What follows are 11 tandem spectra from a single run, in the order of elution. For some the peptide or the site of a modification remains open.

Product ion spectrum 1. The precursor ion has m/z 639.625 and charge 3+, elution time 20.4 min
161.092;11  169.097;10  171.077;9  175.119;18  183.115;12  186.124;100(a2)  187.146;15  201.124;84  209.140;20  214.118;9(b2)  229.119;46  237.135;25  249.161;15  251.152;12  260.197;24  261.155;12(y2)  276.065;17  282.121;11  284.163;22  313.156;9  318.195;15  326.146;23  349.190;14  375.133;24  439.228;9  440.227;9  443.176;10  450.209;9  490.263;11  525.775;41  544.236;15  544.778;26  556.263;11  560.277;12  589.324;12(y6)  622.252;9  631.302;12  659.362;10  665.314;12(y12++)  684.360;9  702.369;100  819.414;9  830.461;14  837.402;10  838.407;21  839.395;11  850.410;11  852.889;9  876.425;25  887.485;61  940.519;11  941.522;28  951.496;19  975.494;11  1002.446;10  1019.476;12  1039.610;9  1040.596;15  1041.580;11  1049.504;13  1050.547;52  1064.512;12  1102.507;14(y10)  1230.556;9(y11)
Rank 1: NVC[Carbamidomethyl]DVVQTC[Carbamidomethyl]HDAGISNK [good, 90%]
PTMs: carbamidomethylation on C3 and carbamidomethylation on C9
Elemental formula: C76H125N25O29S2
Precursor neutral mass: 1915.853 Da
Likely co-fragmented peptide: DLYGKPSEELK [z=2] - b2 229.119, y2 260.197, y6 702.369, y7 830.461, y8 887.485, y9 1050.547

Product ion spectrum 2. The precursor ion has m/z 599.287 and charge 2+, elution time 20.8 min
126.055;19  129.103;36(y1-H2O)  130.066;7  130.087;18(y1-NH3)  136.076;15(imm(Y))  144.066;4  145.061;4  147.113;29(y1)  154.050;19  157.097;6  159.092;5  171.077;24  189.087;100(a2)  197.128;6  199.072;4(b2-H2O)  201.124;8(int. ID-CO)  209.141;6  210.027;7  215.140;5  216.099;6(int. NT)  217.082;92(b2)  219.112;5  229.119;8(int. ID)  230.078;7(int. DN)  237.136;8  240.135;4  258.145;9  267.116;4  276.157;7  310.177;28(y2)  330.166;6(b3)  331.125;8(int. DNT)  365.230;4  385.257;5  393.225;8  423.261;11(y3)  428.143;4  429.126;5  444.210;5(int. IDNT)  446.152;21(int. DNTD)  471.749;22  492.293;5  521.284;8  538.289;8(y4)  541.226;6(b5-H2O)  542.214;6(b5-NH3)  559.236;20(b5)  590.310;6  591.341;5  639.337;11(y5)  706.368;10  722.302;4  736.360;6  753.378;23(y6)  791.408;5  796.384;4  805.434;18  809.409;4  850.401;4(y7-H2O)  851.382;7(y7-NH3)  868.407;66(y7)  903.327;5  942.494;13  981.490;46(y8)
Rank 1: SEIDNTDIYK [firm, 99%]
PTMs: none
Elemental formula: C51H80N12O21
Precursor neutral mass: 1196.559 Da
Likely co-fragmented peptide: GVVHVDTTLEK [z=2] - b2 157.097, y2 276.157, b4 393.225, b5 492.293, y7 805.434, y8 942.494

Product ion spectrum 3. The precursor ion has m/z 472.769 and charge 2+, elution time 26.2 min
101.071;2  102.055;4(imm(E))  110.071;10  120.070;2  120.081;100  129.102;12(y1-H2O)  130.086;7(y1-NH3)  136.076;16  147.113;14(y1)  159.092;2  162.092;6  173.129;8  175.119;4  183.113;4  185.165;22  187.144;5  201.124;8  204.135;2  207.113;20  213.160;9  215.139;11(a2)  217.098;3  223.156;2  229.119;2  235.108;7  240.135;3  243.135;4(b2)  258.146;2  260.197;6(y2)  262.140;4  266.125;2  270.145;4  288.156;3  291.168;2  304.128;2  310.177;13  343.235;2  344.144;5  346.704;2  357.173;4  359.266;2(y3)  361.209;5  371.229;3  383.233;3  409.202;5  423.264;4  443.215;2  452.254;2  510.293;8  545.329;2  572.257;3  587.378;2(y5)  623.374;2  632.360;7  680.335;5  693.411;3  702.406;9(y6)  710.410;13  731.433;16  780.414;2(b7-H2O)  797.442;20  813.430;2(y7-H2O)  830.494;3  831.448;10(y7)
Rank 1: IEDIDVIK [good, 90%]
PTMs: none
Elemental formula: C42H73N9O15
Precursor neutral mass: 943.523 Da

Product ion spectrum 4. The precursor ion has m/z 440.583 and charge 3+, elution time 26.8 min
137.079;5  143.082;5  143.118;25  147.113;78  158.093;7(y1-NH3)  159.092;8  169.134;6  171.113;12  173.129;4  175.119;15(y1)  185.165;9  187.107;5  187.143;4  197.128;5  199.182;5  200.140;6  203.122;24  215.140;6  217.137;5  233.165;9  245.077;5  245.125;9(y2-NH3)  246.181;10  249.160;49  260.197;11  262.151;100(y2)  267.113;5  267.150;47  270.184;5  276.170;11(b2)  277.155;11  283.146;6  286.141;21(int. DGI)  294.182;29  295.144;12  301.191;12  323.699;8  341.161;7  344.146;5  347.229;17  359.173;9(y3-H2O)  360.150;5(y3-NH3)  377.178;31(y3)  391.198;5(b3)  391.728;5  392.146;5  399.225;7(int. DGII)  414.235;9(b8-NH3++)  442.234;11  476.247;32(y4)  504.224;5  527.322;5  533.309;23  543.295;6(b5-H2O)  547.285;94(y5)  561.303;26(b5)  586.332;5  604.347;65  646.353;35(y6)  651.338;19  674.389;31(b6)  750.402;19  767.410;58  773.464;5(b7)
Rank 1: FKDGIIVAVDSR [firm, 99%]
PTMs: none
Elemental formula: C59H98N16O18
Precursor neutral mass: 1318.727 Da
Likely co-fragmented peptide: IYAWTVK [z=2] - y1 147.113, y2 246.181, b2 277.155, y3 347.229, y4 533.309, y5 604.347, y6 767.410

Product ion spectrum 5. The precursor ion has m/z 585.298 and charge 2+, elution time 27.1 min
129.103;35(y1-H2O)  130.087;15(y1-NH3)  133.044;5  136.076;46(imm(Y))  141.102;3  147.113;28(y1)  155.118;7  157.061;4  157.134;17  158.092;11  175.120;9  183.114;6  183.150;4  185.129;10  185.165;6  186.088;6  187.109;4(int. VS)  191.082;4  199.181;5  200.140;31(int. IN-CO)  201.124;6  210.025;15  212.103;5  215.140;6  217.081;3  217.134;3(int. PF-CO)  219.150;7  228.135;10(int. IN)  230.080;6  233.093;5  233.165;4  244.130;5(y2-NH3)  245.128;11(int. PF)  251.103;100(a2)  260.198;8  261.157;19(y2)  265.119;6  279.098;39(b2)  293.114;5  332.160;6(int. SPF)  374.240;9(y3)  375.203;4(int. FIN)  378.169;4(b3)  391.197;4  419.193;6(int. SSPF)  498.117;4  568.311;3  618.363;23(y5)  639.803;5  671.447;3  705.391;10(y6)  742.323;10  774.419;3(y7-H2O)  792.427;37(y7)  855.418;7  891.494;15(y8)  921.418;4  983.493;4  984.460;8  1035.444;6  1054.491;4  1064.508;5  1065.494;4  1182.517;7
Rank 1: DYVSSPFINK [firm, 99%]
PTMs: none
Elemental formula: C54H80N12O17
Precursor neutral mass: 1168.581 Da

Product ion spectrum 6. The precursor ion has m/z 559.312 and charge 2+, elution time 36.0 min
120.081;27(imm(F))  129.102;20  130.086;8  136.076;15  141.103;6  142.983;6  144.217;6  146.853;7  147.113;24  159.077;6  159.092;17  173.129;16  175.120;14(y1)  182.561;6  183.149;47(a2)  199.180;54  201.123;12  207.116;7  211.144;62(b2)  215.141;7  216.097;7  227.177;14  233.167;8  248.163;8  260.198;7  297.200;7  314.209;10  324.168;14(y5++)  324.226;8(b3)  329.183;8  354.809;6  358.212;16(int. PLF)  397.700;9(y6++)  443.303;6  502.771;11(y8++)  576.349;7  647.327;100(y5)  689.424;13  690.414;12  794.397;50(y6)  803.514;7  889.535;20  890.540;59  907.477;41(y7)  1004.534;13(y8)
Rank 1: LPLFPNFNR [firm, 98%]
PTMs: none
Elemental formula: C54H80N14O12
Precursor neutral mass: 1116.609 Da

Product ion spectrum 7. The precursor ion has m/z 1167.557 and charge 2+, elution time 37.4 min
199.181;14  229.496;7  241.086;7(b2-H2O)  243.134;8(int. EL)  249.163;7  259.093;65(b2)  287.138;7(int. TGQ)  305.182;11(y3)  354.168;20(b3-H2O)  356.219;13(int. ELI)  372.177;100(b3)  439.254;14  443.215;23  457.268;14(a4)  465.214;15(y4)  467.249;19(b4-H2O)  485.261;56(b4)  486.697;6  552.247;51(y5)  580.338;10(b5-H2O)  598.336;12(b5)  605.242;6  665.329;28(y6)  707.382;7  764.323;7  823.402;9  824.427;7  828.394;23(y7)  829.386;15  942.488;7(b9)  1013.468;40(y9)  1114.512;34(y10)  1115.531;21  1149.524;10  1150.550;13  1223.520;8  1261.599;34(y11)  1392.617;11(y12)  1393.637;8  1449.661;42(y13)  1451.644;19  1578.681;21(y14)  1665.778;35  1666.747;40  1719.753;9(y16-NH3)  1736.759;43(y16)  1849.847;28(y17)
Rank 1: EELIIASEGMFTGQYISC[Carbamidomethyl]GTK [firm, 99%]
PTMs: carbamidomethylation on C18
Elemental formula: C101H160N24O35S2
Precursor neutral mass: 2333.099 Da

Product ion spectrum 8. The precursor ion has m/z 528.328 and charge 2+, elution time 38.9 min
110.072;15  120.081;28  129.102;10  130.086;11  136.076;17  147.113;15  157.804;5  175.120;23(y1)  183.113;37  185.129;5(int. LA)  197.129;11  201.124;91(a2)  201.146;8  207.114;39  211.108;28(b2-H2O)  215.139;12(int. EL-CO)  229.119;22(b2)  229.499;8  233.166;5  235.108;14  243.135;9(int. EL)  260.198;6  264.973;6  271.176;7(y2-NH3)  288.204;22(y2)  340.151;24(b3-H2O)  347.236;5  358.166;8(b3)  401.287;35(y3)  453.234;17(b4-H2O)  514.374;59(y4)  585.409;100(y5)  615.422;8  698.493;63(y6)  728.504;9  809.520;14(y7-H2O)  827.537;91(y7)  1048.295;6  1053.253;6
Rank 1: EVELALLLR [good, 95%]
PTMs: none
Elemental formula: C48H86N12O14
Precursor neutral mass: 1054.641 Da

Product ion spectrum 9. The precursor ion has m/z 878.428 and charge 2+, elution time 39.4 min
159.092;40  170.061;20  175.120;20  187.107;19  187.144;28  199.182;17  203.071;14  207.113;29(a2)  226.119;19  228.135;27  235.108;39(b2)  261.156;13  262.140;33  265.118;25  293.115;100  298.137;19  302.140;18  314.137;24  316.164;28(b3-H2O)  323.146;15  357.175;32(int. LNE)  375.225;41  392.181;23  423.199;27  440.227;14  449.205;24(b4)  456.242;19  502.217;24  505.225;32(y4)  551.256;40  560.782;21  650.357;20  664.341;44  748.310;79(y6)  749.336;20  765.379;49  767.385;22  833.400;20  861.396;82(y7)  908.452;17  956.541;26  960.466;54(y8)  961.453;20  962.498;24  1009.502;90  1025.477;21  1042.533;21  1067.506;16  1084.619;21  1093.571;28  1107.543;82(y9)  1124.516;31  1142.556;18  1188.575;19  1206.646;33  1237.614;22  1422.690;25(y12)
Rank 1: FSVDSLFVLNENDEK [firm, 98%]
PTMs: none
Elemental formula: C78H118N18O28
Precursor neutral mass: 1754.841 Da

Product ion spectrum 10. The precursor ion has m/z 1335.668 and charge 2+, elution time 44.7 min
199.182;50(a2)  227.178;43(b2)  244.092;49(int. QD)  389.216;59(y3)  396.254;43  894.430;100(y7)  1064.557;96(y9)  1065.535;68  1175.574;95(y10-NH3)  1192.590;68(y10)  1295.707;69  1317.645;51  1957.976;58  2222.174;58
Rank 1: LIQDPFFQNEFVQGIDNYINQK [tentative, 60%]
Precursor neutral mass: 2669.321 Da

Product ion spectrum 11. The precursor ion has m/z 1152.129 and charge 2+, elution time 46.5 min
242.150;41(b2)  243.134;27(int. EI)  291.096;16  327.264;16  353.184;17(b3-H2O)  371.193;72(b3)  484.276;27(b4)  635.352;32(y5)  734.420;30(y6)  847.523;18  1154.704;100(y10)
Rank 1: LQEILEMYEPPIIVFVNQK [good, 90%]
PTMs: none
Elemental formula: C108H171N23O30S
Precursor neutral mass: 2302.243 Da

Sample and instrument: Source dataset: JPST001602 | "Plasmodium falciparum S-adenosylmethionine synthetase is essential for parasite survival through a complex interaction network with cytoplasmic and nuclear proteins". Conditions of this sample: organism: Plasmodium falciparum; strain: NF54; extract: streptavidin pull-down of biotinylated proteins; method: nanoLC-MS/MS Orbitrap Exploris 480 DDA positive mode. For digestion, trypsin was used. Dissociation method: HCD.